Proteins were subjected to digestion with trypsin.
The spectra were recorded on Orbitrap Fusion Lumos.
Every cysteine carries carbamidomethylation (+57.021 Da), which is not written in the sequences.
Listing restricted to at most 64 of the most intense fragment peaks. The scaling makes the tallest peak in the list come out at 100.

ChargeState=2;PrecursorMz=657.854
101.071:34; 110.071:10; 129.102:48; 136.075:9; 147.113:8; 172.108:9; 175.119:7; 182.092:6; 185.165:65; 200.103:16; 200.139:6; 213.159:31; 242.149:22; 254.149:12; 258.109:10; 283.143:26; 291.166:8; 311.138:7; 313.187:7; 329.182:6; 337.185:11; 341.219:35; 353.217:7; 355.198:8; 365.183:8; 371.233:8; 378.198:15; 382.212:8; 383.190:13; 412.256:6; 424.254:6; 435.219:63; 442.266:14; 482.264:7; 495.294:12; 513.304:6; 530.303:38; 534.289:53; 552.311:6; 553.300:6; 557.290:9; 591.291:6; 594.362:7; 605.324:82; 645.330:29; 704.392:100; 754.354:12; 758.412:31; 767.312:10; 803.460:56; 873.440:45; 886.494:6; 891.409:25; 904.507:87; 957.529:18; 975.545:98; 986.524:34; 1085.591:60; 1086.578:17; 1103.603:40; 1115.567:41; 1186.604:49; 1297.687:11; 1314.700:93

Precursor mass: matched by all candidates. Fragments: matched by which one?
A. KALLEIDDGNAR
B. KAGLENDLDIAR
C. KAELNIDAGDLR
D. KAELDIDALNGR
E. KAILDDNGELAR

Option D. Number of matched b and y ions: 4 for A, 4 for B, 8 for C, 12 for D and 4 for E.

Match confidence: 99%
Marked peaks:
175.12	y1 +R
530.30	y5
645.33	y6 +D
758.41	y7 +I
873.44	y8 +D
986.52	y9 +L
1115.57	y10 +E
1186.60	y11 +A
200.14	b2 +KA
329.18	b3 +E
442.27	b4 +L
557.29	b5 +D
424.25	b4-H2O
1314.70	precursor